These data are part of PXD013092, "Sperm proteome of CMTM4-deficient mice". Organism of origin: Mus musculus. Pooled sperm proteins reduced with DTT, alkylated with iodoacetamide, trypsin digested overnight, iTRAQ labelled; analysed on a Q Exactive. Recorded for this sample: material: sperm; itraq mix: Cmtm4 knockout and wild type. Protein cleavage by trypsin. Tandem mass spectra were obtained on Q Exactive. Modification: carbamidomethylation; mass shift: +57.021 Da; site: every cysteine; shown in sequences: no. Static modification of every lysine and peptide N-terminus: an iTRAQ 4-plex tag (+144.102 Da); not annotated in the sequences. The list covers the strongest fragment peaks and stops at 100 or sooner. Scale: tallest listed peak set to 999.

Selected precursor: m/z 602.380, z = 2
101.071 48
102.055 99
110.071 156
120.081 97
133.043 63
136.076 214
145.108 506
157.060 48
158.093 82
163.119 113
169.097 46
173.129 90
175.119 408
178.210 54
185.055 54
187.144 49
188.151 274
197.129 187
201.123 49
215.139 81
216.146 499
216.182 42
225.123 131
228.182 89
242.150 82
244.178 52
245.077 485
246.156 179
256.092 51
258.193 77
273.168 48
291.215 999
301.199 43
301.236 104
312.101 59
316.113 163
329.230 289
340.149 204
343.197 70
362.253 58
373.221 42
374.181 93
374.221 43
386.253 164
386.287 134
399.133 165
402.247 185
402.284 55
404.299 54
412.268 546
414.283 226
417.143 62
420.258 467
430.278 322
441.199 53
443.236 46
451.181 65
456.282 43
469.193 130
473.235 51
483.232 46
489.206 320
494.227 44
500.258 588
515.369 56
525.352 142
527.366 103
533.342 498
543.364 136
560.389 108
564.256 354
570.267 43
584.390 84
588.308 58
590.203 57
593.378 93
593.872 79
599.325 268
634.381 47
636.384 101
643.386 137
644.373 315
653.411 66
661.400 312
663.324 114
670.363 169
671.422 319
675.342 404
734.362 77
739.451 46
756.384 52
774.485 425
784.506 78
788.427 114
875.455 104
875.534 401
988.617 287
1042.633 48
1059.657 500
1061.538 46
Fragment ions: 101.071: imm(Q); 102.055: imm(E); 145.108: intact tag; 187.144: int. LT-CO; 188.151: a1; 197.129: int. LT-H2O; 215.139: int. LT; 216.146: b1; 242.150: int. LQ; 291.215: y1; 301.236: a2; 329.230: b2; 343.197: int. TLQ; 402.247: y2-H2O; 402.284: a3; 412.268: b3-H2O; 420.258: y2; 430.278: b3; 456.282: int. LTLQ; 515.369: a4; 525.352: b4-H2O; 533.342: y3; 543.364: b4; 593.378: p-H2O 2+; 593.872: p-NH3 2+; 643.386: y4-H2O; 644.373: y4-NH3; 653.411: b5-H2O; 661.400: y4; 671.422: b5; 774.485: y5; 784.506: b6; 875.534: y6; 988.617: y7
Top hit: ALTLQLEK - 99%
Formula: C49[13C]6H98N12[15N]2O15 | Share of listed intensity explained: 50% | Cleavages seen: 7 of 7 | Source protein: Coiled-coil domain-containing protein 39 (Ccdc39, Q9D5Y1) | Residues: 173-180 | Order taken from the database: none